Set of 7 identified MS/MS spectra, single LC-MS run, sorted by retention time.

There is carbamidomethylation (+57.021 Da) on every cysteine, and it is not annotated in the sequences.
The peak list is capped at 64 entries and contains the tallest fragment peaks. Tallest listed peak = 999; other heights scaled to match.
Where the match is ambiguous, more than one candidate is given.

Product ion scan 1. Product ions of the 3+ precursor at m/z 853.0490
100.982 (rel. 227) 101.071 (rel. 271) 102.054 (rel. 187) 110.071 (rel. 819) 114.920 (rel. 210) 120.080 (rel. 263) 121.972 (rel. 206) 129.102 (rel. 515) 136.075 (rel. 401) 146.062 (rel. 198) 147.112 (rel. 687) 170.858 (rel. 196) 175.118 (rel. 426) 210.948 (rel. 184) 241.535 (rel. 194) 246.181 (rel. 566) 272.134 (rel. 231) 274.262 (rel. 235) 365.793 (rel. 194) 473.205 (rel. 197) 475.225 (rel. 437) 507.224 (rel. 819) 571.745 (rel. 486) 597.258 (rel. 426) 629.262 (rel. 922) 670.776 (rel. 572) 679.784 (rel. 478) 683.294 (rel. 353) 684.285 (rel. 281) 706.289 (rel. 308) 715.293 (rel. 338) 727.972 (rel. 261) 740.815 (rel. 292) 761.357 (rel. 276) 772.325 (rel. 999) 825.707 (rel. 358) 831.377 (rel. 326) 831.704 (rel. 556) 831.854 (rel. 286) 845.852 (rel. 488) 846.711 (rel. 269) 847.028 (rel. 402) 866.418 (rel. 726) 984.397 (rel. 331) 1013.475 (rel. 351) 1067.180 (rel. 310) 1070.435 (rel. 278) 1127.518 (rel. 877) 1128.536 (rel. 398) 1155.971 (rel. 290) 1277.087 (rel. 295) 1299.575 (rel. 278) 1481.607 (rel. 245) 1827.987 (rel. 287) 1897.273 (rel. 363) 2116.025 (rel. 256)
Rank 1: RDGLM[Oxidation]ATHDEDTANFFENTEVK selected as M+1
Confidence: 99%
Explained intensity: 56%
Labelled peaks: 772.325 b14²⁺ | 629.262 b11²⁺ | 1127.518 y9 | 110.071 imm H | 507.224 b9²⁺ | 866.418 y7 | 147.112 y1 | 670.776 b12-H2O²⁺ | 246.181 y2 | 129.102 y1-H2O | 845.852 b15²⁺ | 571.745 b10²⁺ | 679.784 b12²⁺ | 847.028 parent-NH3³⁺ | 1013.475 y8 | 715.293 b13²⁺ | 831.377 parent-CH4SO³⁺ | 706.289 b13-H2O²⁺ | 1155.971 b20²⁺ | 761.357 b7 | 846.711 parent-H2O³⁺ | 120.080 imm F | 272.134 b2 | 102.054 imm E

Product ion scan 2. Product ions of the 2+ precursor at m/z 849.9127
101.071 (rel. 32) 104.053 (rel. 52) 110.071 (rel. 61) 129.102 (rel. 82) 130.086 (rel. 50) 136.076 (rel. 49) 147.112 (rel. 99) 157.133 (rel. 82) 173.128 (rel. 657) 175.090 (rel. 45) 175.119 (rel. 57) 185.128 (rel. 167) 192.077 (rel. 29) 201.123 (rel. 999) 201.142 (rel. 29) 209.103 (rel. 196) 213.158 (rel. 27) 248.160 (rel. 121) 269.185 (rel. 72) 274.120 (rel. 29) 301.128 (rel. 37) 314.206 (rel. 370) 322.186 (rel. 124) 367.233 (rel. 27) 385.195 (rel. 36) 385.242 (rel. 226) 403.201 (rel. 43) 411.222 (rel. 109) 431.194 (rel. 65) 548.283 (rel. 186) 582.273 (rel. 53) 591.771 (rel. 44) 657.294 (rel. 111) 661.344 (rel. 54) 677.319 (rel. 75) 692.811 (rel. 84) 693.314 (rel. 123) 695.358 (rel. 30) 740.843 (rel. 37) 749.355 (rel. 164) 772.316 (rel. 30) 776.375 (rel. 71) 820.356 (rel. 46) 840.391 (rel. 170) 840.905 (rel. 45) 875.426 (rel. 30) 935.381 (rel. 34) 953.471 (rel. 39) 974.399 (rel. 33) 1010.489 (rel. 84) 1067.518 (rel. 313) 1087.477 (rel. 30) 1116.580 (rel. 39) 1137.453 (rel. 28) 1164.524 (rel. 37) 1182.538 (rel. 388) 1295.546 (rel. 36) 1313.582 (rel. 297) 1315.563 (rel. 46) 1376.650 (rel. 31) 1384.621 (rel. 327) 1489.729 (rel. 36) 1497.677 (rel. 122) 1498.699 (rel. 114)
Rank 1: TVIAMDGGLYEHYTK selected as M+1
Confidence: 99%
Explained intensity: 79%
Labelled peaks: 201.123 b2 | 173.128 a2 | 1182.538 y10 | 314.206 b3 | 1384.621 y12 | 1067.518 y9 | 1313.582 y11 | 385.242 b4 | 548.283 y4 | 840.391 y6 | 185.128 int IA | 749.355 y13²⁺ | 693.314 y12²⁺ isotope | 248.160 y2 | 657.294 y11²⁺ | 411.222 y3 | 147.112 y1 | 692.811 y12²⁺ | 1010.489 y8 | 129.102 y1-H2O | 157.133 int IA-CO | 677.319 y5 | 431.194 int IAMD | 110.071 imm H | 104.053 imm M | 130.086 y1-NH3 | 136.076 imm Y | 840.905 parent-NH3²⁺ | 591.771 y10²⁺ | 953.471 y7 | 740.843 y13-NH3²⁺ | 1164.524 y10-H2O | 301.128 int HY | 213.158 int VI | 367.233 b4-H2O

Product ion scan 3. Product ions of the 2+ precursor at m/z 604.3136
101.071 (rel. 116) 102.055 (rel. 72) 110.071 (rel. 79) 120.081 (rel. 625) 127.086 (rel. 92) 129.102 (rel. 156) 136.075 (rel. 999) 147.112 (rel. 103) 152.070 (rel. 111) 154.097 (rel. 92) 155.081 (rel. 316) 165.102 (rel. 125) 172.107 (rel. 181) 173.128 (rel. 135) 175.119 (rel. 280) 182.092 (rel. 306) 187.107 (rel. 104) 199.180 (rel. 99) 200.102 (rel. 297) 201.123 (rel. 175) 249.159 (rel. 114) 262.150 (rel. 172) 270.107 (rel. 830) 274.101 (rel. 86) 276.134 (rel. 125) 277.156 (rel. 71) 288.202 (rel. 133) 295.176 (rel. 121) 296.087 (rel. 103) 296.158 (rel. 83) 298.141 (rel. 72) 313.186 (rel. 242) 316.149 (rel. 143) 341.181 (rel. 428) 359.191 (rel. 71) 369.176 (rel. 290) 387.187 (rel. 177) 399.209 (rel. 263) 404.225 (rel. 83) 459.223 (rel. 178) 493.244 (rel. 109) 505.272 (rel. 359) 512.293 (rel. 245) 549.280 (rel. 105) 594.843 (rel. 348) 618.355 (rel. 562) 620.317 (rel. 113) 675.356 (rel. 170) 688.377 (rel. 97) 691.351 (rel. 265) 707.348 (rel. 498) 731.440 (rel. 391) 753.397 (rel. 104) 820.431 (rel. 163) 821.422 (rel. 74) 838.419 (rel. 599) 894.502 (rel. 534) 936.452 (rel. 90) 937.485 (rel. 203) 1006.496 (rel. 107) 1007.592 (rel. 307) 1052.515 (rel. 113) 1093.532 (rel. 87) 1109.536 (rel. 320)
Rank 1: LSDAISAMVSGR selected as M+1
Confidence: 99%
Explained intensity: 17%
Labelled peaks: 707.348 y7 | 369.176 b4-H2O | 175.119 y1 | 387.187 b4 | 201.123 b2 | 820.431 y8 | 316.149 b3 | 173.128 a2 | 620.317 y6 | 1006.496 y10 | 549.280 y5 | 1093.532 y11 | 298.141 b3-H2O | 359.191 a4

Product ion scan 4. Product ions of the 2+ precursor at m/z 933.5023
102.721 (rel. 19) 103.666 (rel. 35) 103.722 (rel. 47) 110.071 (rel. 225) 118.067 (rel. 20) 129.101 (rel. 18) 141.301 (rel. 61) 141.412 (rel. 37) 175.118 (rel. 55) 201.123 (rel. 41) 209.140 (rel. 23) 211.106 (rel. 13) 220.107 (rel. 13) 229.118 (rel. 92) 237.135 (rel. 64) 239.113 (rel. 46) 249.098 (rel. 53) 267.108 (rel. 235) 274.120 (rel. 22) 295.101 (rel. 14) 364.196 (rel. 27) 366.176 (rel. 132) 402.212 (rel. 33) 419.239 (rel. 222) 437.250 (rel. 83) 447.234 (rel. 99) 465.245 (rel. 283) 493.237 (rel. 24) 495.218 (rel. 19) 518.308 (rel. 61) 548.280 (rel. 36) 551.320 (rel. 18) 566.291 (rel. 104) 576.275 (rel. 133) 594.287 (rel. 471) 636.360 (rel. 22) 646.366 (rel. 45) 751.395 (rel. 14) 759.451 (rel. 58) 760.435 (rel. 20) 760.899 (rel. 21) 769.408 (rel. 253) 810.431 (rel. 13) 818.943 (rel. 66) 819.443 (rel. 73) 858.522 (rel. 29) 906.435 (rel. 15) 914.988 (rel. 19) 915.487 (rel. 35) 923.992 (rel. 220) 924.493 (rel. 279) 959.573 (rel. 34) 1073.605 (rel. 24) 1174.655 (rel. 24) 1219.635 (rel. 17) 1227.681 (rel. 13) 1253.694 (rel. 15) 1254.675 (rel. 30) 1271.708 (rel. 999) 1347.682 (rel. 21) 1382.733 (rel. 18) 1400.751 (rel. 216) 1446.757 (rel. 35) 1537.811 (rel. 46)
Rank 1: EVVHEPTNTVLQVPFR selected as M+1
Confidence: 99%
Explained intensity: 91%
Labelled peaks: 1271.708 y11 | 594.287 b5 | 465.245 b4 | 924.493 parent-NH3²⁺ | 769.408 y13²⁺ | 267.108 int HE | 110.071 imm H | 419.239 y3 | 923.992 parent-H2O²⁺ | 1400.751 y12 | 576.275 b5-H2O | 366.176 int VHE | 566.291 a5 | 447.234 b4-H2O | 229.118 b2 | 437.250 a4 | 819.443 y14²⁺ isotope | 818.943 y14²⁺ | 237.135 int VH | 518.308 y4 | 759.451 y6 | 175.118 y1 | 249.098 int HE-H2O | 1537.811 y13 | 239.113 int HE-CO | 646.366 y5 | 201.123 a2 | 1446.757 b13 | 959.573 y8 | 402.212 y3-NH3 | 1254.675 y11-NH3 | 858.522 y7 | 1174.655 y10 | 1073.605 y9 | 209.140 int VH-CO | 636.360 y11²⁺ | 1347.682 b12 | 760.899 y13-NH3²⁺ | 1382.733 y12-H2O | 1219.635 b11 | 906.435 b8 | 1253.694 y11-H2O | 810.431 y14-NH3²⁺ | 211.106 b2-H2O

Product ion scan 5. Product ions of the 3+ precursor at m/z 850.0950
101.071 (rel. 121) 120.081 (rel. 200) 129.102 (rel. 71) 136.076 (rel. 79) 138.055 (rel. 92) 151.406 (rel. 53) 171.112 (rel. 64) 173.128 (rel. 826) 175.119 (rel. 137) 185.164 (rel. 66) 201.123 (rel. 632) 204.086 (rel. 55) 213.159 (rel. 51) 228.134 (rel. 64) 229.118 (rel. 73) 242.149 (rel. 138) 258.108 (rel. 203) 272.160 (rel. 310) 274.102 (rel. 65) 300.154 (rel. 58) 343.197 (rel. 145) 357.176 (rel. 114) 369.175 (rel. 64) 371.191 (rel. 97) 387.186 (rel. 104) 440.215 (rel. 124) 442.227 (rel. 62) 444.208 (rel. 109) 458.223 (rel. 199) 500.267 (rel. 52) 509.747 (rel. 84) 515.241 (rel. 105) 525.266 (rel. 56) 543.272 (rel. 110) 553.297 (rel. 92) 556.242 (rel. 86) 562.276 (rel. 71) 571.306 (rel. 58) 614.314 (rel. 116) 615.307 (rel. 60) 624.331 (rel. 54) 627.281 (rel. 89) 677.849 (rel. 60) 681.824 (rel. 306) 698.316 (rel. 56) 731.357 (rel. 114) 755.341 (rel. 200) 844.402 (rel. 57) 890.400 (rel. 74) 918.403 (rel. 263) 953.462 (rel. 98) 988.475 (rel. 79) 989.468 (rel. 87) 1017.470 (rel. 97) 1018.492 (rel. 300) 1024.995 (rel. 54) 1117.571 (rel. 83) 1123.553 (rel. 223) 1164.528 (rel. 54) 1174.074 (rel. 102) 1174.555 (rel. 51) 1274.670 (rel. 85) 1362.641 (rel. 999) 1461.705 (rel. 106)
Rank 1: TVAADIASDLQVPTFVYGAAHEDR selected as M+2
Confidence: 99%
Explained intensity: 73%
Labelled peaks: 1362.641 y12 | 173.128 a2 | 201.123 b2 | 272.160 b3 | 681.824 y12²⁺ | 918.403 y8 | 258.108 int AAD | 120.081 imm F | 755.341 y7 | 458.223 b5 | 343.197 b4 | 242.149 int LQ | 175.119 y1 | 440.215 b5-H2O | 101.071 imm Q | 731.357 y13²⁺ | 357.176 int DLQ | 444.208 int SDLQ | 1461.705 y13 | 387.186 int DIAS | 1017.470 y9 | 371.191 int AADI | 553.297 b6-H2O | 627.281 y5 | 556.242 y4 | 136.076 imm Y | 988.475 y18²⁺ | 229.118 int DI | 274.102 int ASD | 171.112 int VA | 228.134 int QV | 571.306 b6 | 300.154 int ADI | 844.402 b9 | 698.316 y6 | 624.331 b7-H2O

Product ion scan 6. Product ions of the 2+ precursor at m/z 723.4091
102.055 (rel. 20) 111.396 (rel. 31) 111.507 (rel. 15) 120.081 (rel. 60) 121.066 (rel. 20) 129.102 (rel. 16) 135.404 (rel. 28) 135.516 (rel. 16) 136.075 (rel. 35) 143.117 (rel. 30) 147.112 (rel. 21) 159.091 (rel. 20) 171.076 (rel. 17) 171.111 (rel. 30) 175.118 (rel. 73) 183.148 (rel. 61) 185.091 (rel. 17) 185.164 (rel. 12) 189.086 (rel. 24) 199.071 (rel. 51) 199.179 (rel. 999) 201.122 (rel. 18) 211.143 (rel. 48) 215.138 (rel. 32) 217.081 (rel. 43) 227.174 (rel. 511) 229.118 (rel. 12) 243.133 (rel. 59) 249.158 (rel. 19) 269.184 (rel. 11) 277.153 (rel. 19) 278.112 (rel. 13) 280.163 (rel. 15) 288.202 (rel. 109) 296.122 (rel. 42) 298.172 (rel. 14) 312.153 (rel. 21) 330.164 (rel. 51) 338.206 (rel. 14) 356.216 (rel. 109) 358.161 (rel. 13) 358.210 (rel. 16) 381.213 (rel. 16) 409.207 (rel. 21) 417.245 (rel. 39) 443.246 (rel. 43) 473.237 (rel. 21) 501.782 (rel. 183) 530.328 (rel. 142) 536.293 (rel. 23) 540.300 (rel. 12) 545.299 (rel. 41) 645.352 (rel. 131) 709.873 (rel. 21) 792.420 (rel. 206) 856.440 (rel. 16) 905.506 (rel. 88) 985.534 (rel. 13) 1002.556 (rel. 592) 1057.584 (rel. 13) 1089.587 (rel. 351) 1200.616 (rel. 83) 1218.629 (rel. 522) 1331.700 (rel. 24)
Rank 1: LIESPLFDLEIR selected as M+1
Confidence: 99%
Explained intensity: 91%
Labelled peaks: 199.179 a2 | 1002.556 y8 | 1218.629 y10 | 227.174 b2 | 1089.587 y9 | 792.420 y6 | 501.782 y8²⁺ | 530.328 y4 | 645.352 y5 | 356.216 b3 | 288.202 y2 | 905.506 y7 | 1200.616 y10-H2O | 175.118 y1 | 183.148 int PL-CO | 120.081 imm F | 243.133 int IE | 199.071 int ES-H2O | 330.164 int IES | 211.143 int PL | 443.246 b4 | 217.081 int ES | 545.299 y9²⁺ | 417.245 y3 | 215.138 int IE-CO | 189.086 int ES-CO | 536.293 y9-H2O²⁺ | 312.153 int IES-H2O | 473.237 int PLFD | 102.055 imm E | 201.122 int DL-CO | 185.091 int SP | 358.210 int PLF | 280.163 int SPL-H2O | 298.172 int SPL | 338.206 b3-H2O | 358.161 int DLE | 985.534 y8-NH3 | 540.300 b5 | 229.118 int DL

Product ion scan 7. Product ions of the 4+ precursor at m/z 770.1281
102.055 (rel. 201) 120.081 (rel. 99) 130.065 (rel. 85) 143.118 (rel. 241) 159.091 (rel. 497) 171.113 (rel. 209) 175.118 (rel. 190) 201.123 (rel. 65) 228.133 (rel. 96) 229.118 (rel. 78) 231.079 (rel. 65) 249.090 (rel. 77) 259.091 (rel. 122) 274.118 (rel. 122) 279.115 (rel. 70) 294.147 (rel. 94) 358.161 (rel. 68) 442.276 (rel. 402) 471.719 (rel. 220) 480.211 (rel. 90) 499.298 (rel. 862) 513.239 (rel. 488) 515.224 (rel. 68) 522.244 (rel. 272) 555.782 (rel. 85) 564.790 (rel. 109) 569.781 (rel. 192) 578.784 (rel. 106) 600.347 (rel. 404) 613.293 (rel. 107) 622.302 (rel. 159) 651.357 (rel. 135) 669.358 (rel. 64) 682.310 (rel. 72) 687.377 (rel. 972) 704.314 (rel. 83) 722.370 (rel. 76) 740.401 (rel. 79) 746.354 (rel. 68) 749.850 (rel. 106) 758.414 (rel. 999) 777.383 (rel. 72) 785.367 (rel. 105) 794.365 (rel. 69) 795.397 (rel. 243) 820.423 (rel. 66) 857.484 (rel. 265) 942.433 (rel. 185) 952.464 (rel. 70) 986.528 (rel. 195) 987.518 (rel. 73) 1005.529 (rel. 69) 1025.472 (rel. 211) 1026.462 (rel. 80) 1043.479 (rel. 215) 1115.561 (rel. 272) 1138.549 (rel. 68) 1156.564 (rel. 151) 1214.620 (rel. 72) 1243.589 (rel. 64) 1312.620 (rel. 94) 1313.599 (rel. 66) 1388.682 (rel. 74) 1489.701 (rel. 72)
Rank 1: AVASHDTIM[Oxidation]TLSSWATSSVEEVASTGPGIR selected as M+1
Confidence: 99%
Explained intensity: 83%
Labelled peaks: 758.414 y8 | 687.377 y7 | 499.298 y5 | 159.091 imm W | 513.239 b10-H2O²⁺ | 600.347 y6 | 442.276 y4 | 1115.561 y11 | 522.244 b10²⁺ | 857.484 y9 | 795.397 b8 | 143.118 a2 | 471.719 b9²⁺ | 1043.479 b10 | 1025.472 b10-H2O | 171.113 b2 | 102.055 imm E | 986.528 y10 | 569.781 b11-H2O²⁺ | 175.118 y1 | 942.433 b9 | 622.302 b12²⁺ | 1156.564 b11 | 274.118 int SW | 259.091 int EE | 613.293 b12-H2O²⁺ | 578.784 b11²⁺ | 749.850 b14-H2O²⁺ | 785.367 b15-H2O²⁺ | 1312.620 b13-H2O | 740.401 y8-H2O | 229.118 int VE | 249.090 int M[Oxidation]T | 682.310 b7 | 777.383 b8-H2O | 1138.549 b11-H2O | 358.161 int VEE | 201.123 int LS | 231.079 int M[Oxidation]T-H2O | 1243.589 b12

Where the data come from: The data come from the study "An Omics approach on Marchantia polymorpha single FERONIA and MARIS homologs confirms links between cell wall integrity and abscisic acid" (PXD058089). Material from Marchantia polymorpha was analysed. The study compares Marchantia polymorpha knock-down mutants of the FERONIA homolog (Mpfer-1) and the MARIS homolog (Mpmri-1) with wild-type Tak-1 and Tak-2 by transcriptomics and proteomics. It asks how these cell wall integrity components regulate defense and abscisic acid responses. The sample: run type: fraction series; material: thallus with rhizoids; pooled conditions: Tak-1, Tak-2, Mpfer-1, Mpmri-1; extract: strong cation exchange fractionation; fraction: SCX fraction 8. The proteins underwent trypsin digestion. Acquisition: HCD on Q Exactive Plus.